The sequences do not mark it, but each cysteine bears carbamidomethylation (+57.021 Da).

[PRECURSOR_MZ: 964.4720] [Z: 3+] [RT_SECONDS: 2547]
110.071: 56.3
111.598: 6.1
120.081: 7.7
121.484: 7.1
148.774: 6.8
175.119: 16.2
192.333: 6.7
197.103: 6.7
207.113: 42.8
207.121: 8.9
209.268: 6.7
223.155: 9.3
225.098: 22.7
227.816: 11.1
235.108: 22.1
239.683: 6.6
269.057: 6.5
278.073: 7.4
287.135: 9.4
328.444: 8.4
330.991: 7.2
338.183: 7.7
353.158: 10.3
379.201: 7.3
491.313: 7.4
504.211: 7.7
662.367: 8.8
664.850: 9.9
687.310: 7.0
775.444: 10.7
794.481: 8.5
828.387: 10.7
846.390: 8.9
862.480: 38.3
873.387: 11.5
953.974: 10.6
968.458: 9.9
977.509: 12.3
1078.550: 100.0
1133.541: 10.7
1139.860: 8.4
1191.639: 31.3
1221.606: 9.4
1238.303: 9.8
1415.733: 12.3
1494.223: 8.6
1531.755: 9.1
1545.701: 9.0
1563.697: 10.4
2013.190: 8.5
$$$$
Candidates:
* SFSQAQSHIFVEDSHITDSLTWLSR	very strong, 99%
Chemical formula: C128H191N35O42 | Share of listed intensity explained: 71% | Backbone bonds with an ion: 13 of 24 | Observed mass: 2890.394 Da
Annotated peaks: y(9) = 1078.550; imm(H) = 110.071; a(2) = 207.113; y(7) = 862.480; y(10) = 1191.639; internal-SH = 225.098; b(2) = 235.108; y(1) = 175.119; y(12) = 1415.733; y(8) = 977.509; b(8) = 873.387; b(10) = 1133.541; y(6) = 775.444; b(14) = 1563.697; internal-QSH = 353.158; y(11) 2+ = 664.850; b(9)-H2O = 968.458; internal-SQA = 287.135; y(21) 2+ = 1221.606; b(14)-H2O = 1545.701; y(5) = 662.367; imm(F) = 120.081; internal-SHI = 338.183; b(5)-NH3 = 504.211; internal-SH-CO = 197.103

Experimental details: Digested with trypsin. Measured on Q Exactive.